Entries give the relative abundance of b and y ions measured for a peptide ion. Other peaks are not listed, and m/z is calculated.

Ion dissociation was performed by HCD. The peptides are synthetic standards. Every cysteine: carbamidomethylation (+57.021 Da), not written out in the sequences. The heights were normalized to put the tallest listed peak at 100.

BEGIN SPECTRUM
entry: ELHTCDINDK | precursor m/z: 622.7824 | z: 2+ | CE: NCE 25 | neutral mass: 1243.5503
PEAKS
* 147.113,8 y1
* 243.134,3 b2
* 262.140,8 y2
* 376.183,7 y3
* 378.653,1 b6++
* 380.193,23 b3
* 481.241,5 b4
* 489.267,14 y4
* 492.216,1 b8++
* 501.719,100 y8++
* 558.261,15 y9++
* 604.294,4 y5
* 641.271,1 b5
* 756.298,6 b6
* 764.324,10 y6
* 865.372,22 y7
* 869.382,3 b7
* 983.425,2 b8
* 1002.431,6 y8
* 1098.452,4 b9
END SPECTRUM

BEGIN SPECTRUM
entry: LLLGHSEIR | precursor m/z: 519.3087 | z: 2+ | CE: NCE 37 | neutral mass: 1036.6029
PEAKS
* 175.119,100 y1
* 227.175,39 b2
* 288.203,49 y2
* 321.172,31 y5++
* 349.683,31 y6++
* 406.225,31 y7++
* 417.246,8 y3
* 462.767,9 y8++
* 504.278,44 y4
* 641.337,22 y5
* 698.358,92 y6
* 750.414,5 b7
* 811.442,89 y7
END SPECTRUM

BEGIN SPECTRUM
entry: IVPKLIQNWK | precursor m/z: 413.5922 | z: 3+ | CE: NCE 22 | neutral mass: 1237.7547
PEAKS
* 147.113,1 y1
* 213.160,10 b2
* 288.150,1 y4++
* 333.192,1 y2
* 438.307,1 b4
* 447.235,1 y3
* 465.282,3 y7++
* 513.808,100 y8++
* 551.392,1 b5
* 563.343,5 y9++
* 575.294,1 y4
* 688.378,2 y5
* 801.462,7 y6
* 929.557,1 y7
END SPECTRUM

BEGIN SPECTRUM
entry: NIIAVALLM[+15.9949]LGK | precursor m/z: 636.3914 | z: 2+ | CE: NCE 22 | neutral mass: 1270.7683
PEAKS
* 147.113,7 y1
* 204.134,13 y2
* 228.134,86 b2
* 317.218,11 y3
* 341.218,55 b3
* 412.255,40 b4
* 430.767,2 y8++
* 464.254,22 y4
* 511.324,23 b5
* 522.828,15 y10++
* 577.338,27 y5
* 579.370,2 y11++
* 582.361,17 b6
* 690.422,28 y6
* 695.445,12 b7
* 761.459,58 y7
* 808.529,8 b8
* 860.527,49 y8
* 931.565,89 y9
* 955.565,8 b9
* 1044.649,100 y10
* 1068.649,6 b10
* 1125.670,6 b11
END SPECTRUM

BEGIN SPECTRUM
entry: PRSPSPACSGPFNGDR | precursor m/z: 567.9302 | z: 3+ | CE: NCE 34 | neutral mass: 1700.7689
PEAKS
* 175.119,53 y1
* 254.161,11 b2
* 263.143,10 b5++
* 290.146,4 y2
* 311.669,34 b6++
* 341.193,4 b3
* 347.188,21 b7++
* 353.169,57 y6++
* 427.203,13 b8++
* 461.210,36 y4
* 470.719,4 b9++
* 525.278,99 b5
* 589.256,5 y11++
* 608.279,42 y5
* 622.331,5 b6
* 693.368,100 b7
* 705.331,95 y6
* 706.822,4 b14++
* 762.353,97 y7
* 849.385,89 y8
* 853.398,9 b8
* 997.452,18 b10
* 1009.416,44 y9
* 1080.453,10 y10
END SPECTRUM

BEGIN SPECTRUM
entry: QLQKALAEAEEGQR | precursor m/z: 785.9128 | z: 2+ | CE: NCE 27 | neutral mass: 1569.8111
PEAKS
* 175.119,8 y1
* 242.150,17 b2
* 360.199,15 y3
* 370.208,23 b3
* 489.242,17 y4
* 498.303,9 b4
* 569.341,14 b5
* 601.312,14 y11++
* 618.284,11 y5
* 682.425,15 b6
* 689.321,36 y6
* 721.884,10 y13++
* 753.462,3 b7
* 818.364,43 y7
* 882.504,6 b8
* 889.401,76 y8
* 1002.485,68 y9
* 1073.522,100 y10
* 1201.617,44 y11
* 1211.627,4 b11
* 1329.676,29 y12
END SPECTRUM

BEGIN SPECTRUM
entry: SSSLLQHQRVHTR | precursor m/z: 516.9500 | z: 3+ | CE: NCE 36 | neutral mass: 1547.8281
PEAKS
* 175.071,19 b2
* 175.119,19 y1
* 262.103,5 b3
* 276.167,3 y2
* 334.701,4 y5++
* 375.187,3 b4
* 398.730,13 y6++
* 413.226,6 y3
* 467.260,32 y7++
* 488.271,2 b5
* 512.294,7 y4
* 519.278,2 b9++
* 531.289,59 y8++
* 587.831,100 y9++
* 644.373,47 y10++
* 687.889,88 y11++
* 731.405,21 y12++
END SPECTRUM

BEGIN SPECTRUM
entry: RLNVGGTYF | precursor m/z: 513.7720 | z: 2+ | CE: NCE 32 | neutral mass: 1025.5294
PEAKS
* 166.086,80 y1
* 270.192,2 b2
* 270.666,6 b5++
* 299.177,1 b6++
* 329.150,25 y2
* 349.701,2 b7++
* 384.235,8 b3
* 483.304,13 b4
* 540.325,15 b5
* 597.347,24 b6
* 698.394,100 b7
* 861.458,56 b8
END SPECTRUM

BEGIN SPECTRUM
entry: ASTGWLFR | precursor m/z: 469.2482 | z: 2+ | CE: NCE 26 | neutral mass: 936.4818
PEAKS
* 159.076,36 b2
* 175.119,9 y1
* 260.124,1 b3
* 311.179,12 y4++
* 317.146,3 b4
* 322.187,26 y2
* 339.690,6 y5++
* 390.214,25 y6++
* 433.730,6 y7++
* 435.271,58 y3
* 503.225,3 b5
* 616.309,1 b6
* 621.351,53 y4
* 678.372,100 y5
* 779.420,84 y6
* 866.452,16 y7
END SPECTRUM

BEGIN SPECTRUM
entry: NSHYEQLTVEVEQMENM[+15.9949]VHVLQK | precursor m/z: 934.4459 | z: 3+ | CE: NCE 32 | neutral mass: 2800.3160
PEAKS
* 147.113,69 y1
* 275.171,39 y2
* 339.141,61 b3
* 388.255,99 y3
* 436.698,10 b7++
* 487.222,43 b8++
* 487.324,53 y4
* 502.204,49 b4
* 536.757,12 b9++
* 601.278,58 b10++
* 624.383,100 y5
* 631.247,52 b5
* 650.812,20 b11++
* 723.451,22 y6
* 759.306,93 b6
* 870.487,12 y7
* 872.390,100 b7
* 973.437,81 b8
* 984.530,36 y8
* 1072.506,35 b9
* 1113.572,47 y9
* 1201.548,99 b10
* 1244.613,44 y10
* 1300.617,28 b11
* 1300.628,28 y21++
* 1372.671,18 y11
* 1429.659,20 b12
* 1501.714,20 y12
* 1600.782,10 y13
END SPECTRUM

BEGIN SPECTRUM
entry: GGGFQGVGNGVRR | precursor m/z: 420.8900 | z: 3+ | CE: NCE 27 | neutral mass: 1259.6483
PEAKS
* 115.050,5 b2
* 172.072,4 b3
* 175.119,6 y1
* 244.159,1 y4++
* 301.180,1 y5++
* 319.140,4 b4
* 329.691,12 y6++
* 331.220,1 y2
* 379.225,6 y7++
* 407.736,100 y8++
* 447.199,1 b5
* 471.765,79 y9++
* 545.299,15 y10++
* 573.810,23 y11++
* 602.321,2 y12++
* 658.374,2 y6
END SPECTRUM

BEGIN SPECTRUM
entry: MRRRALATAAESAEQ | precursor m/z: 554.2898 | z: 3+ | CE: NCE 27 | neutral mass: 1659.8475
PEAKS
* 147.076,78 y1
* 276.119,8 y2
* 347.156,4 y3
* 657.857,36 b12++
* 671.388,9 b5
* 693.375,63 b13++
* 757.896,100 b14++
END SPECTRUM

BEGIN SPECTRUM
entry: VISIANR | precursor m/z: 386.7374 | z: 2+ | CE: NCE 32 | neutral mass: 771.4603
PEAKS
* 175.119,9 y1
* 213.160,8 b2
* 237.145,1 y4++
* 289.162,2 y2
* 300.192,1 b3
* 360.199,10 y3
* 473.283,8 y4
* 560.315,100 y5
* 673.399,9 y6
END SPECTRUM

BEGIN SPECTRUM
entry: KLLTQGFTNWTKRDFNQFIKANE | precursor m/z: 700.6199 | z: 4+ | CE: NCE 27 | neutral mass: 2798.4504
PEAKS
* 148.060,92 y1
* 242.186,28 b2
* 262.103,22 y2
* 355.270,16 b3
* 456.318,13 b4
* 461.233,26 y11+++
* 461.235,26 y4
* 574.320,30 y5
* 595.322,16 b10++
* 599.641,9 y14+++
* 637.655,10 y15+++
* 641.398,10 b6
* 651.011,27 b16+++
* 671.338,18 y16+++
* 691.347,32 y11++
* 693.697,12 b17+++
* 721.388,33 y6
* 739.368,18 y18+++
* 755.394,27 y12++
* 805.918,47 y13++
* 815.736,43 y20+++
* 845.457,10 b14++
* 846.792,17 b21+++
* 853.431,100 y21+++
* 891.126,43 y22+++
* 898.958,23 y14++
* 976.013,27 b16++
* 1003.557,15 b9
* 1108.548,22 y18++
* 1172.577,12 y19++
END SPECTRUM